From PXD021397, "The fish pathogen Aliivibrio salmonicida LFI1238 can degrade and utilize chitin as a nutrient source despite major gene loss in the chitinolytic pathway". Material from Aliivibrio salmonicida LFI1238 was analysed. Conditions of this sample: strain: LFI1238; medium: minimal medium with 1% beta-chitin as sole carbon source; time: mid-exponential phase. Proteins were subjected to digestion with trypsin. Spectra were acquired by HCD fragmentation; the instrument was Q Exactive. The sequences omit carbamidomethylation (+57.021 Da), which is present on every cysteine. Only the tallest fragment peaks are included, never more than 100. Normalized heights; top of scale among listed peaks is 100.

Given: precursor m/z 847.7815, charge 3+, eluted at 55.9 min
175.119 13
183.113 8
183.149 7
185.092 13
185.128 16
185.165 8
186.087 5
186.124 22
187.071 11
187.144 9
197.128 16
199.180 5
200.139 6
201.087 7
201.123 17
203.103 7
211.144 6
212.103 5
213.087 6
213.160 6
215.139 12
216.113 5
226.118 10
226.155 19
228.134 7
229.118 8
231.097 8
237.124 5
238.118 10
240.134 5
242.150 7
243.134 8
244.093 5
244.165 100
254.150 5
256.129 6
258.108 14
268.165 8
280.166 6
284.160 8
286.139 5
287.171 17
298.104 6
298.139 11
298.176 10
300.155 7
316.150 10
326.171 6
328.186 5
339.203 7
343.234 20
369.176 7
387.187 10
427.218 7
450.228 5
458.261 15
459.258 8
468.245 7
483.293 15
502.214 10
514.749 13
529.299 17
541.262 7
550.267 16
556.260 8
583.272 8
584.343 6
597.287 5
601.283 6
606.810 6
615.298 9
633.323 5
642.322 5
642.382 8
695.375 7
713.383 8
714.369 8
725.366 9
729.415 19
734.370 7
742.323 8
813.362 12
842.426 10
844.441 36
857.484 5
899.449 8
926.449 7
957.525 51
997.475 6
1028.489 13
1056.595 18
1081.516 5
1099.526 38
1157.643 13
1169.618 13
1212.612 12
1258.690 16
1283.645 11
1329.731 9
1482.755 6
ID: TGKPVTEEGEALATTVLDSIADVPK
Estimated probability: 99%
Modified residues: none | Elemental formula: C110H185N27O41 | Monoisotopic mass: 2540.3221 Da | Precursor mass error: +0.2 ppm | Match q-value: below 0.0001 | Source protein: D,D-heptose 1,7-bisphosphate phosphatase (gmhB, B6EHZ1) | Protein's organism: Aliivibrio salmonicida | Order taken from the database: T1-K3, P4-V5, P24-K25
Fragment ions: 244.165 y2, 957.525 y9, 1099.526 b11, 844.441 y8, 186.124 internal-GK, 343.234 y3, 226.155 y2-H2O, 729.415 y7, 1056.595 y10, 201.123 internal-VT, 529.299 y5, 287.171 b3, 1258.690 y12, 197.128 internal-PV, 550.267 b11++, 185.128 internal-AL, 458.261 y4, 483.293 b5, 258.108 internal-GEA, 185.092 internal-TT-H2O, 1028.489 b10, 1157.643 y11, 514.749 b10++, 1212.612 b12, 187.071 internal-EG, 298.139 internal-LDS-H2O, 1283.645 b13, 387.187 internal-DSIA, 316.150 internal-LDS, 298.176 internal-PVT, 842.426 b8, 1329.731 y13, 185.165 internal-VL-CO, 229.118 internal-LD, 284.160 b6-NH3++, 713.383 b7, 899.449 b9, 556.260 internal-PVTEE, 231.097 internal-TE, 642.382 y6, 183.113 internal-VT-H2O, 300.155 internal-IAD, 541.262 b11-H2O++, 203.103 internal-TT, 734.370 b15-H2O++, 427.218 internal-PVTE, 242.150 b5++, 201.087 internal-EA, 695.375 b7-H2O, 584.343 b6, 213.160 internal-VL, 213.087 internal-TE-H2O, 280.166 internal-PVT-H2O, 606.810 b12++, 642.322 b13++, 1081.516 b11-H2O, 450.228 b9++, 286.139 internal-ADV, 633.323 b13-H2O++, 328.186 internal-VLD